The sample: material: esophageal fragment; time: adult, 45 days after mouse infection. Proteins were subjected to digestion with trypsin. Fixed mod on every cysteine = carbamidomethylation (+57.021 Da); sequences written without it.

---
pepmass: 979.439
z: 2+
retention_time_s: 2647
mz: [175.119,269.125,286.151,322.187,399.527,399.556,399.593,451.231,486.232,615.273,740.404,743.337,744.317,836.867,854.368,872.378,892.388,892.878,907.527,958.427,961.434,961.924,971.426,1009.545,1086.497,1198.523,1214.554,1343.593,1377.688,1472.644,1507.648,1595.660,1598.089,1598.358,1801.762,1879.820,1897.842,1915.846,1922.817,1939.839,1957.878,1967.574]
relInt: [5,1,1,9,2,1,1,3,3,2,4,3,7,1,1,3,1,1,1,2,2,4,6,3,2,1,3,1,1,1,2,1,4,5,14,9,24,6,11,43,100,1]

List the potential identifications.
ERAEEEWREYEEFR
Probability: 99%

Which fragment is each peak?
175.119 [y1], 322.187 [y2], 451.231 [y3], 743.337 [y5], 872.378 [y6], 1214.554 [y8], 1343.593 [y9], 1472.644 [y10], 836.867 [y12²⁺], 286.151 [b2], 486.232 [b4], 615.273 [b5], 744.317 [b6], 1086.497 [b8], 1507.648 [b11], 892.388 [b13²⁺], 854.368 [y6-H2O], 269.125 [b2-NH3], 1198.523 [b9-NH3], 1957.878 [prec]